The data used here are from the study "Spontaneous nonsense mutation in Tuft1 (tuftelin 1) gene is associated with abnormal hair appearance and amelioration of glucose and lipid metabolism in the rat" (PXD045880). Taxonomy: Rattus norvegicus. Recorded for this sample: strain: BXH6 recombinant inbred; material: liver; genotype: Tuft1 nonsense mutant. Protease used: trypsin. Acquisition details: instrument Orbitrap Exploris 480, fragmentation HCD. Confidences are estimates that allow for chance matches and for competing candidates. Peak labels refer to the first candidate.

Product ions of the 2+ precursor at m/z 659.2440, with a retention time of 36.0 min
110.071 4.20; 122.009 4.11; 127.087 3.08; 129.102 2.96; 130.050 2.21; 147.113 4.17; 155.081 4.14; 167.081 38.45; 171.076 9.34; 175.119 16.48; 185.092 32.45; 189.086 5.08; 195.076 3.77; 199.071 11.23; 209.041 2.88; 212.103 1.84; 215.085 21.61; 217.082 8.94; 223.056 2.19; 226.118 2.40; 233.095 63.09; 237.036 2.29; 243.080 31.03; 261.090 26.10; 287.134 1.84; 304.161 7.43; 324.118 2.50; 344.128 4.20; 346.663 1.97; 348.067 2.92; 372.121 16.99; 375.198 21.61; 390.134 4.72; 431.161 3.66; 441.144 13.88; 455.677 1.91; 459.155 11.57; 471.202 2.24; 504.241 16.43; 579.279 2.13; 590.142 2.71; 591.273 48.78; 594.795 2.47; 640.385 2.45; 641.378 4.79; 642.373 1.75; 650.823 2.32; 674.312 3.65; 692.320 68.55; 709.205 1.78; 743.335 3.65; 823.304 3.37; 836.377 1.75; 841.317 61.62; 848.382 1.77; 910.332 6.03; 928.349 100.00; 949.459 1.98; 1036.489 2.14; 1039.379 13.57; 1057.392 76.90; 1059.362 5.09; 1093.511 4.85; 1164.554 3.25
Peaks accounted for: y1 = 175.119 | y2 = 304.161 | y3 = 375.198 | y4 = 504.241 | y5 = 591.273 | y6 = 692.320 | y6 2+ = 346.663 | y7 = 841.317 | y8 = 928.349 | y9 = 1057.392 | b2 = 261.090 | b3 = 390.134 | y2-NH3 = 287.134 | y6-H2O = 674.312 | y7-H2O = 823.304 | y8-H2O = 910.332 | y8-H2O 2+ = 455.677 | y9-H2O = 1039.379 | b2-H2O = 243.080 | b3-H2O = 372.121 | b4-H2O = 459.155 | b6-H2O = 709.205 | a2 = 233.095 | int TS-H2O = 171.076 | int TS = 189.086 | int ES-H2O = 199.071 | int SC(+45.99)-CO = 209.041 | int ES = 217.082 | int SC(+45.99) = 237.036
Proposed peptide: EMESC(+45.99)TSEAER
Estimated confidence: 0.99
Formula: C48H80N14O23S3
Precursor mass error: +3.9 ppm
Intensity explained: 76%
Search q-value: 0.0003
Neutral mass: 1316.473 Da